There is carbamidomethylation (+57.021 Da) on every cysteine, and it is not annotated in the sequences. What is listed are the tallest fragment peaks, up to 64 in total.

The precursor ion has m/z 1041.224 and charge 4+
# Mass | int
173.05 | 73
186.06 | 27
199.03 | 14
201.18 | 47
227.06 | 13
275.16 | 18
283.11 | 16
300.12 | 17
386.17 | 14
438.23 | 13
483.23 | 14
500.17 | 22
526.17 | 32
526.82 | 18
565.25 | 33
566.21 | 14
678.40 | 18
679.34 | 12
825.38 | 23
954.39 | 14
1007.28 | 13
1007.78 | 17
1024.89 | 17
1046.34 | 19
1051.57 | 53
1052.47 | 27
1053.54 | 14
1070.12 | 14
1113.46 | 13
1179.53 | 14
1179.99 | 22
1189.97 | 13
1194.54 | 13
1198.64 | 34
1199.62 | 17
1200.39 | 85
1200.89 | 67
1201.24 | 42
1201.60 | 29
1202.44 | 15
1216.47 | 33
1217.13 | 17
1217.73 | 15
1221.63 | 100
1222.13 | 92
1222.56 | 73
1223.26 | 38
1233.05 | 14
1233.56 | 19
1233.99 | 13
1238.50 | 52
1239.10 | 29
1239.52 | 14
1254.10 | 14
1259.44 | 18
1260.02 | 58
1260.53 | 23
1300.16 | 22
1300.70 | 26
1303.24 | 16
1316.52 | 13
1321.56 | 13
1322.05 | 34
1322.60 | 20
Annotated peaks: 565.25 y5, 283.11 y5 2+, 678.40 y6, 825.38 y7, 954.39 y8, 1051.57 y9, 1198.64 y10, 1007.28 y18 2+, 1221.63 y32 3+, 1260.02 y33 3+, 1321.56 y35 3+, 201.18 b2, 386.17 b4, 500.17 b5, 1113.46 b30 3+, 483.23 b5-NH3, 173.05 a2, 566.21 y5 iso1, 1052.47 y9 iso1, 1199.62 y10 iso1
Suggested sequence: SLGQNPTEAELRDM(+15.99)M(+15.99)SEIDRDGNGTVDFPEFLGMMAR (confidence 0.90)
PTMs: oxidation on M14 and oxidation on M15 | Monoisotopic mass: 4160.8548 Da | Bonds covered: 10 of 36 | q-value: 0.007 | From protein: Calmodulin-like protein 3 (CALML3, P27482) | Protein positions: 39-75 | Organism: Homo sapiens | Order taken from the database: S1-L2, G3-Q4, P6-D19, R20-D27, G33-R37

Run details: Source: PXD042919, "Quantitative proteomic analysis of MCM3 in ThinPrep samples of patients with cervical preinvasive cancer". Taxon: Homo sapiens. Experimental condition: material: cervical cytology cells (ThinPrep liquid-based sample); method: Orbitrap Fusion Lumos, DDA. Digestion: trypsin. The fragment scans are low resolution (about ±0.5 m/z).